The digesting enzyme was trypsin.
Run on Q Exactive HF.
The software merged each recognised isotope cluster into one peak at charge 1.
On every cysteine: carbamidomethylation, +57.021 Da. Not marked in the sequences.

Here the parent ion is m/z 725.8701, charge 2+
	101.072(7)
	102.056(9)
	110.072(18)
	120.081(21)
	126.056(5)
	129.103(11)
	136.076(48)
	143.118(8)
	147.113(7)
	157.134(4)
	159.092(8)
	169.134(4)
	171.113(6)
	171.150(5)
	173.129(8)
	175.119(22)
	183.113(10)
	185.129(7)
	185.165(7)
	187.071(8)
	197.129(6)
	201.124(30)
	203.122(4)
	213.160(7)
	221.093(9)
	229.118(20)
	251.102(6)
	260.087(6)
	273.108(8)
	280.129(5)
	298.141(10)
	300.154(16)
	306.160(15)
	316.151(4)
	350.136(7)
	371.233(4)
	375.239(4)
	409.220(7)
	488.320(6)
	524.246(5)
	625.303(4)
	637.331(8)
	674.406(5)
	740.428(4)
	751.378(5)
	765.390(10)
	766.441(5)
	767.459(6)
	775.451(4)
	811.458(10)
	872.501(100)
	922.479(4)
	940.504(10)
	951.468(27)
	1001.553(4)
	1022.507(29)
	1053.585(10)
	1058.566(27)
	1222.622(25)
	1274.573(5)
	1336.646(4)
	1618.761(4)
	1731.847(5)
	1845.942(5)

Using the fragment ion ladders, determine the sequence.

For the precursor at m/z 725.8701 in charge state 2+, the neutral mass is 1449.726 Da.

y-ion ladder, read starting at the C-terminus, from H2O plus a proton (19.018):
y1 175.119: +156.101 = R
y3 409.220: +234.101 = a gap that may be A + Y, or F + S, or H + P (this step gives no order)
y4 524.246: +115.026 = D
y5 637.331: +113.085 = L/I
y6 765.390: +128.059 = Q
y7 951.468: +186.078 = W
y8 1022.507: +71.039 = A
y10 1222.622: +200.115 = a gap that may be L/I + S, or T + V (this step gives no order)
From the last y ion to the whole peptide (MH+): 228.11 = a gap that may be D + L/I, or E + V, or M + P (this step gives no order)

b series, N-terminal residue first, counted from a proton (1.007):
b2 229.118: +228.111 = a gap that may be D + L/I, or E + V, or M + P (this step gives no order)
b3 316.151: +87.033 = S

The complement of y 1022.507 lies 113.08 from b 316.151: L/I

From these steps alone: [228.111]SLAWQLD[234.101]R. L stands for leucine or isoleucine, which have the same mass.

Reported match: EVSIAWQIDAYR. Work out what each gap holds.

The gap of 228.111 is EV, calculated 228.111.
The gap of 234.101 is AY, calculated 234.100.
Its calculated mass is 1449.725 Da, and the precursor gives 1449.726.

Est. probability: 99%
Identified fragments: 136.076 is imm(Y) | 201.124 is a2 | 1022.507 is y8 | 951.468 is y7 | 1222.622 is y10 | 175.119 is y1 | 229.118 is b2 | 300.154 is int. IDA | 298.141 is b3-H2O | 765.390 is y6 | 102.056 is a1 | 637.331 is y5 | 159.092 is imm(W) | 101.072 is imm(Q) | 409.220 is y3 | 350.136 is int. DAY | 524.246 is y4 | 316.151 is b3